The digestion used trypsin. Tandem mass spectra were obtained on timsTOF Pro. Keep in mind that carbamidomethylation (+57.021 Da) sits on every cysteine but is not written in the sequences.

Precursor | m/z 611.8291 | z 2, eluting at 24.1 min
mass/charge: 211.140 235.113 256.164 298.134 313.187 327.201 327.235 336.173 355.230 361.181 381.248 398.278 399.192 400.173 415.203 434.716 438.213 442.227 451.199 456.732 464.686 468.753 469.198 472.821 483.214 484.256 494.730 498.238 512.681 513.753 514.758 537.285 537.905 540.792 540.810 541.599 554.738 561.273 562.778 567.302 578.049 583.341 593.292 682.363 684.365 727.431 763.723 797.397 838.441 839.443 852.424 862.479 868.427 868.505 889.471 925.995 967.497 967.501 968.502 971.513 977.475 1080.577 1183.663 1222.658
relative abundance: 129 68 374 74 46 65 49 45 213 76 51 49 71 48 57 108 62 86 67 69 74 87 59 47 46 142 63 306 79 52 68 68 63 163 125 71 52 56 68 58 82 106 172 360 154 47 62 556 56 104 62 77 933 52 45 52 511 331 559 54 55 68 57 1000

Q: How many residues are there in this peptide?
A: 12 residues.

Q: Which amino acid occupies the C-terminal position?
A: Residue: arginine (R).

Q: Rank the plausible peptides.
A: AALVADAIHGQ(deam)R
Match probability: 95%
Alternative assignments: none in contention

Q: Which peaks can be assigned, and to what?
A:
* 361.18 = y3
* 498.24 = y4
* 682.36 = y6
* 797.40 = y7
* 399.19 = y7^2
* 868.43 = y8
* 434.72 = y8^2
* 967.50 = y9
* 484.26 = y9^2
* 1080.58 = y10
* 540.79 = y10^2
* 256.16 = b3
* 355.23 = b4
* 862.48 = b9
* 567.30 = y11-18^2
* 1222.66 = precursor
* 968.50 = y9 M+1